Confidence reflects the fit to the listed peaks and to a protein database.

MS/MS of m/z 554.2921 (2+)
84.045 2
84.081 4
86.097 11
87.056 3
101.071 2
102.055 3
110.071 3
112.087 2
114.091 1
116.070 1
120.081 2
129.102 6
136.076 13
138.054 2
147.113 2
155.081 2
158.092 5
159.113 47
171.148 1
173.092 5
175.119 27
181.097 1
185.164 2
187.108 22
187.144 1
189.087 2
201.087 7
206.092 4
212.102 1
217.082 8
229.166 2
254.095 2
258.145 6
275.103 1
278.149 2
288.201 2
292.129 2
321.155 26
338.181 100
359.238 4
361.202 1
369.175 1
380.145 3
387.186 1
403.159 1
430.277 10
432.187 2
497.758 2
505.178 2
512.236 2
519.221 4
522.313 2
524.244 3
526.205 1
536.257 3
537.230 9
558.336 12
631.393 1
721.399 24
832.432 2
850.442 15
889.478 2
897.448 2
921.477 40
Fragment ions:
175.119	y1
288.201	y2
359.238	y3
430.277	y4
558.336	y5
721.399	y6
361.202	y6(2+)
850.442	y7
921.477	y8
187.108	b2
258.145	b3
387.186	b4
158.092	y1-NH3
832.432	y7-H2O
369.175	b4-H2O
159.113	a2
173.092	AE-CO internal
201.087	AE internal
292.129	YQ internal
84.045	imm E-H2O
86.097	imm L/I
101.071	imm Q
102.055	imm E
112.087	imm R-NH3
136.076	imm Y
Likeliest peptide: SVAEYQAAIR (99%)
PTMs: none
Monoisotopic mass: 1106.5720 Da
Precursor mass error: -2.1 ppm
Matched intensity: 55%
Bonds covered: 8 of 9
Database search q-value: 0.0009
Source protein: tyrosinase (SMACR_01459, A0A8S8ZTB1)
Protein's organism: Sordaria macrospora
Observed mass: 1106.570 Da
Specificity: one end was not made by the enzyme
Order not shown by the fragments: S1-V2

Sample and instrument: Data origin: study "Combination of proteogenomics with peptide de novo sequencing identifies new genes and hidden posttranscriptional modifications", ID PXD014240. In terms of species, the sample is from Sordaria macrospora. Experimental condition: strain: R19027 (wild type); genotype: wild type; genome: PRJNA391581; material: mycelium; time: 7 days; medium: BMM liquid medium; method: trypsin digestion, pH 8. Proteolytic enzyme: trypsin.